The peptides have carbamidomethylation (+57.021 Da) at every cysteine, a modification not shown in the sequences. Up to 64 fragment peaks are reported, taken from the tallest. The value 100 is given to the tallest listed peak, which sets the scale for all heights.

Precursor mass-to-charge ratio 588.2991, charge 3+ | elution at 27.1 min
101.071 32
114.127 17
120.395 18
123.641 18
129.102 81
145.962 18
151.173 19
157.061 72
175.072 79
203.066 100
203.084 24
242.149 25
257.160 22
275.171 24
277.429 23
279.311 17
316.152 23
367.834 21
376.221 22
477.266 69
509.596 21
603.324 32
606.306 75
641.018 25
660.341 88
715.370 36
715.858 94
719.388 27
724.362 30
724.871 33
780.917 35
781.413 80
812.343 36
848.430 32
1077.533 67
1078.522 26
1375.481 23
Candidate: SDLQNKTQELETTQK, very strong, 99%
PTMs: none; Molecular formula: C72H123N21O30; Calculated monoisotopic mass: 1761.8745 Da; Bond coverage: 11 of 14; Source protein: Kinesin-like protein KIF11 (KIF11, P52732); Taxon: Homo sapiens; Observed mass: 1761.875 Da; Order taken from the database: S1-D2, T7-Q8, Q14-K15
What each peak is: 275.171 is y2, 376.221 is y3, 477.266 is y4, 606.306 is y5, 719.388 is y6, 848.430 is y7, 1077.533 is y9, 603.324 is y10(2+), 660.341 is y11(2+), 724.362 is y12(2+), 780.917 is y13(2+), 203.066 is b2, 316.152 is b3, 129.102 is y1-18, 257.160 is y2-18, 715.370 is y12-18(2+), 715.858 is y12-17(2+), 175.072 is a2, 242.149 is LQ internal, 101.071 is imm Q

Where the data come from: Sample origin: Homo sapiens. The sample: strain: HEK293; material: cells; extract: anti-FLAG immunoprecipitate. Proteins were proteolysed with trypsin. Fragmentation type: HCD.